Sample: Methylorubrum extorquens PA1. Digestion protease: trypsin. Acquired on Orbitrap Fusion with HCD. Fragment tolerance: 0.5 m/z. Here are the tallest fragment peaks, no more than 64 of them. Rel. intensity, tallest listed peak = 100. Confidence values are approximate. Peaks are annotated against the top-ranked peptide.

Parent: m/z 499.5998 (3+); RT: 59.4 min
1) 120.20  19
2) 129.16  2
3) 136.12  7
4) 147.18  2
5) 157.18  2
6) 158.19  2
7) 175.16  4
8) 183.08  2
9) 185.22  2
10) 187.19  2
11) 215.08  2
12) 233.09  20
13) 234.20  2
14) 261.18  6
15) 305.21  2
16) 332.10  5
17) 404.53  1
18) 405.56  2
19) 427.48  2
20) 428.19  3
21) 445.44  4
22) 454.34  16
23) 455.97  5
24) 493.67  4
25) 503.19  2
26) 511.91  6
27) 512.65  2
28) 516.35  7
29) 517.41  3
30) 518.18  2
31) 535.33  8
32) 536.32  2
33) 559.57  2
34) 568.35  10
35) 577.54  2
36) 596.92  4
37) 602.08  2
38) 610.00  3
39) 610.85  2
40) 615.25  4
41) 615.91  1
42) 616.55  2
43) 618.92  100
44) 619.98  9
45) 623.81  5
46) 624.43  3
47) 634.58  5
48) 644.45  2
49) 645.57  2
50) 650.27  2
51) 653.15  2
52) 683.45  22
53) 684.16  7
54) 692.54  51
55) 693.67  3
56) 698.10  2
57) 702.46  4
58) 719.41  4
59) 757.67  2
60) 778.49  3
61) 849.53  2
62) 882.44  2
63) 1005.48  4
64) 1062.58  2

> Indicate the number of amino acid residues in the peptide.
12 residues in total.

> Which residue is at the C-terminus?
R = arginine.

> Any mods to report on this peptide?
No, nothing to report.

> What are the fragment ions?
120.20 F immonium, 157.18 y1-H2O, 175.16 y1, 233.09 a2, 261.18 b2, 454.34 y7^2, 511.91 y8^2, 535.33 y4, 536.32 y4 isotope, 568.35 y9^2, 618.92 y10^2, 650.27 y5, 683.45 y11-H2O^2, 692.54 y11^2

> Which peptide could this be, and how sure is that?
IFTLDRTDNVFR
Confidence in the match: 0.99

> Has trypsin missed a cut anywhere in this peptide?
The count is 1, after R6.

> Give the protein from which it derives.
Fructose-1,6-bisphosphatase class 1 (fbp, A9W1C8), residues 175 to 186.

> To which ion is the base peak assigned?
m/z 618.92 is identified as y10^2, representing the last 10 residues (TLDRTDNVFR), charge 2+.

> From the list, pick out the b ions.
b2.